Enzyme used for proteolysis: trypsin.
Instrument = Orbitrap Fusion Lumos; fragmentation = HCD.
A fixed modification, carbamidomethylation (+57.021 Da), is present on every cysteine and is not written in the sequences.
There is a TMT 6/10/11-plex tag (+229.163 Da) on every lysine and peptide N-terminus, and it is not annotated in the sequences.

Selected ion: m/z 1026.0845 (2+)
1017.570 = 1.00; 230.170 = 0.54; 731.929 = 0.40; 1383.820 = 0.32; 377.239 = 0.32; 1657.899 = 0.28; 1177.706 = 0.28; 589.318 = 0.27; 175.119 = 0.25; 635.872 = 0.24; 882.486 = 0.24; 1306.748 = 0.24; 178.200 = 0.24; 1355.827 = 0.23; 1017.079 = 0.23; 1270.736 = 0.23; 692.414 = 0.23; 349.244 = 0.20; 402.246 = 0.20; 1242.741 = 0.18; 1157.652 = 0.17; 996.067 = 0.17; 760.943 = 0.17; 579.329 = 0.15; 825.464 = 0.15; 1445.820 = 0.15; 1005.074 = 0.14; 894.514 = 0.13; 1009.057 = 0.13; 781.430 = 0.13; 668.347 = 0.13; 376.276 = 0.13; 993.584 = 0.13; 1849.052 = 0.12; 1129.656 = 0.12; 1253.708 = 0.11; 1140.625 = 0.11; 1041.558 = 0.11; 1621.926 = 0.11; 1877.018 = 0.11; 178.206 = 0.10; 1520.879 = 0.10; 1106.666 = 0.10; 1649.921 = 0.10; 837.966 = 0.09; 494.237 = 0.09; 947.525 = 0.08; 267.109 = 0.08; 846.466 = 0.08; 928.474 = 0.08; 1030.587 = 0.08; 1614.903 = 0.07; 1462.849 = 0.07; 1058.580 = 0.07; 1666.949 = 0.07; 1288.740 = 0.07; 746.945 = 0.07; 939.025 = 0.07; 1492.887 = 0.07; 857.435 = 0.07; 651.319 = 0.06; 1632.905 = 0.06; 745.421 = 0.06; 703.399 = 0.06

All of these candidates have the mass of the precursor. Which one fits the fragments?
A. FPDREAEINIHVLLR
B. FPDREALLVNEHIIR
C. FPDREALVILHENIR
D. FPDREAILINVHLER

The answer is C. b and y ions that find a matching peak: 13 for A, 18 for B, 28 for C and 14 for D.

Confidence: 99%
Peak assignments:
175.119,y_1
402.246,y_3
668.347,y_5
781.430,y_6
894.514,y_7
993.584,y_8
1106.666,y_9
1177.706,y_10
1306.748,y_11
1462.849,y_12
731.929,y_12(2+)
837.966,y_14(2+)
377.239,b_1
589.318,b_3
745.421,b_4
1058.580,b_7
1157.652,b_8
579.329,b_8(2+)
1270.736,b_9
635.872,b_9(2+)
1383.820,b_10
692.414,b_10(2+)
1520.879,b_11
760.943,b_11(2+)
1649.921,b_12
825.464,b_12(2+)
882.486,b_13(2+)
939.025,b_14(2+)
651.319,y_5-17
1288.740,y_11-18
1445.820,y_12-17
1657.899,y_14-17
857.435,b_5-17
928.474,b_6-17
1041.558,b_7-17
1140.625,b_8-17
1253.708,b_9-17
1632.905,b_12-17
349.244,a_1
1030.587,a_7
1129.656,a_8
1242.741,a_9
1355.827,a_10
1492.887,a_11
1621.926,a_12
1017.079,prec-18(2+)
1017.570,prec-17(2+)
267.109,internal HE
494.237,internal LHEN
230.170,tag ion